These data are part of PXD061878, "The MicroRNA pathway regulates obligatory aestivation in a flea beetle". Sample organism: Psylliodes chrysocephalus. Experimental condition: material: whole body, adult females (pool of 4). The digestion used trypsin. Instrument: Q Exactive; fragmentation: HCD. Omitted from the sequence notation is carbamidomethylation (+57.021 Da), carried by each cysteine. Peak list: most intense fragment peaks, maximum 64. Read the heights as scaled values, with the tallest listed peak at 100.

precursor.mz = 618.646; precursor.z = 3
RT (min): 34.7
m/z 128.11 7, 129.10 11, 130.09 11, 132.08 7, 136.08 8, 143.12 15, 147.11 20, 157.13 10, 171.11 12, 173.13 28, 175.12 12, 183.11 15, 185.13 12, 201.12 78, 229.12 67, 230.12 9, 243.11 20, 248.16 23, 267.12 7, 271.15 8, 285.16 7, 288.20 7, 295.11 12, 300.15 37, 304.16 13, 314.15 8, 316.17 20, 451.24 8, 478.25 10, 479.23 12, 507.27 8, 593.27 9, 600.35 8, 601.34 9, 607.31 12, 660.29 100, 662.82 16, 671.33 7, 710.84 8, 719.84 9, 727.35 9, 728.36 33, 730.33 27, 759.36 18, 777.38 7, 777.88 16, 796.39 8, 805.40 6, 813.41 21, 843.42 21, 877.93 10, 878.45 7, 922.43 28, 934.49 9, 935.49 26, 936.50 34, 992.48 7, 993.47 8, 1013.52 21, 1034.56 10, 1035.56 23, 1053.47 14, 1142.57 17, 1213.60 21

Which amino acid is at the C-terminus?
Lysine (K).

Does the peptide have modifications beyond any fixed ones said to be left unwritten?
No, none.

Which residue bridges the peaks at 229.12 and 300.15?
Gap: 71.03 | Match: alanine (A) | Residue mass: 71.04

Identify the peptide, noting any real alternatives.
VEAVNQAEGIIHDTETK (prob. 0.99)

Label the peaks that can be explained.
y1-H2O 129.10
y1-NH3 130.09
int. AV-CO 143.12
y1 147.11
int. AV 171.11
a2 201.12
b2 229.12
int. NQ 243.11
y2 248.16
int. AVN 285.16
b3 300.15
int. NQA 314.15
y4 478.25
y9^2+ 507.27
y5 593.27
y11^2+ 607.31
y12-NH3^2+ 662.82
y12^2+ 671.33
y13-NH3^2+ 719.84
y13^2+ 728.36
y6 730.33
y14^2+ 777.88
y15^2+ 813.41
y7 843.42
y16^2+ 877.93
y9 1013.52
y10 1142.57
y11 1213.60

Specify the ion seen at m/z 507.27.
m/z 507.27 is labelled y9^2+, which refers to the last 9 residues (GIIHDTETK), charge 2+.

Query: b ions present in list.
b2 and b3.

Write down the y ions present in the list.
y1, y2, y4, y5, y6, y7, y9, y10, y11, y12, y13, y14, y15 and y16.

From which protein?
Heat shock 70 kDa protein cognate 5 (PSYICH_LOCUS1423, A0A9P0G7L8), residues 585 to 601.